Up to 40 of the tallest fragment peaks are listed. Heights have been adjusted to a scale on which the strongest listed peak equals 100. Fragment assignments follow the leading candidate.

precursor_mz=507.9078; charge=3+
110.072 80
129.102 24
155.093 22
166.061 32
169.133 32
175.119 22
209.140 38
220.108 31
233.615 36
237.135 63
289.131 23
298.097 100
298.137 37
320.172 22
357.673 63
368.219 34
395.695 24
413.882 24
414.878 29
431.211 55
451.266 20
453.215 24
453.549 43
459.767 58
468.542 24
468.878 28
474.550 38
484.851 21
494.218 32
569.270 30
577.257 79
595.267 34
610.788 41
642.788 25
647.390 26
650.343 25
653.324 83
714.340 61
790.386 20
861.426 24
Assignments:
ion	m/z
y3 +HM[+15.9949]K	431.211
y5 +PW	714.340
y5^2	357.673
b2 +HC[+57.0215]	298.097
b4 +PV	494.218
b5 +T	595.267
b5^2	298.137
b8^2 +VNP	453.215
y1-18	129.102
y5-64	650.343
b5-18	577.257
b5-18^2	289.131
immonium H	110.072
Leading candidate: HC[+57.0215]PVTVNPWHM[+15.9949]K
Chance of being right: 99%
Modifications: carbamidomethylation on C2 and oxidation on M11
Mass error: -0.1 ppm
Explained intensity: 42%
Backbone bonds with an ion: 6 of 11
Neutral mass: 1520.702 Da
Order taken from the database: H1-C2, P3-V4, V6-N7, H10-K12

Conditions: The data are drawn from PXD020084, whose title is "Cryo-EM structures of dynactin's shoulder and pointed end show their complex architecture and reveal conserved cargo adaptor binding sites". Taxon: Homo sapiens. Proteins were digested with trypsin. What were the spectra measured on? Orbitrap Fusion Lumos.